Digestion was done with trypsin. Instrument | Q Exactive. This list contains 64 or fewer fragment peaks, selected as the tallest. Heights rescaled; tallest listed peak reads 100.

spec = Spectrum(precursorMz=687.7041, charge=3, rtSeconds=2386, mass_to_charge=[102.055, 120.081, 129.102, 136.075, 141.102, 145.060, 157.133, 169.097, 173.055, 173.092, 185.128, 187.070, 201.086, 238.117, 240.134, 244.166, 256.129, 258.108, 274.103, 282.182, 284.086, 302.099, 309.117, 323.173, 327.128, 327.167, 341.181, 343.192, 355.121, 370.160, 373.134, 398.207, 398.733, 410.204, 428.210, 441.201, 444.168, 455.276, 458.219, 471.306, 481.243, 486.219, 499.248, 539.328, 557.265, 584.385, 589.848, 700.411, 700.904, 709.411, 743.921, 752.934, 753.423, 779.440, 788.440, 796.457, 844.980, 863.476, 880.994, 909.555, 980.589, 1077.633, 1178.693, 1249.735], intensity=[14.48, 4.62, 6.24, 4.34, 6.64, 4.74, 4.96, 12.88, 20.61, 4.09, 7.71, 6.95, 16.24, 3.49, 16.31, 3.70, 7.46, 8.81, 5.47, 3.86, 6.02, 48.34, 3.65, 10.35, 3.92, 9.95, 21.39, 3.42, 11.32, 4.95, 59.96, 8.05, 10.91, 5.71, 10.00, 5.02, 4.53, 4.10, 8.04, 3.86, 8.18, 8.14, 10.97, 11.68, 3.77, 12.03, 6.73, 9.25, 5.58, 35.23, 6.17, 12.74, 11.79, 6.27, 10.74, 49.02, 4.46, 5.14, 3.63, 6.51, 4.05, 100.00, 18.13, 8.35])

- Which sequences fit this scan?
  {"DGEAIASPAATPALPDIARPK": "99%"}

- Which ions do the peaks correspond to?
  y2+ at 244.166; y4+ at 471.306; y5+ at 584.385; y7+ at 796.457; y7++ at 398.733; y8+ at 909.555; y8++ at 455.276; y9+ at 980.589; y10+ at 1077.633; y10++ at 539.328; y11+ at 1178.693; y11++ at 589.848; y12+ at 1249.735; y14++ at 709.411; y15++ at 752.934; y16++ at 788.440; y17++ at 844.980; b2+ at 173.055; b3+ at 302.099; b4+ at 373.134; b5+ at 486.219; b6+ at 557.265; y1-H2O+ at 129.102; y7-NH3+ at 779.440; y14-H2O++ at 700.411; y14-NH3++ at 700.904; y15-H2O++ at 743.921; b3-H2O+ at 284.086; b4-H2O+ at 355.121; a2+ at 145.060; a3+ at 274.103; internal PA-CO at 141.102; internal AI-CO at 157.133; internal PA at 169.097; internal AT at 173.092; internal AI at 185.128; internal GE at 187.070; internal EA at 201.086; internal ASP-H2O at 238.117; internal PAA at 240.134; internal ASP at 256.129; internal GEA at 258.108; internal PAL at 282.182; internal ASPA at 327.167; internal PAAT at 341.181; Imm-E at 102.055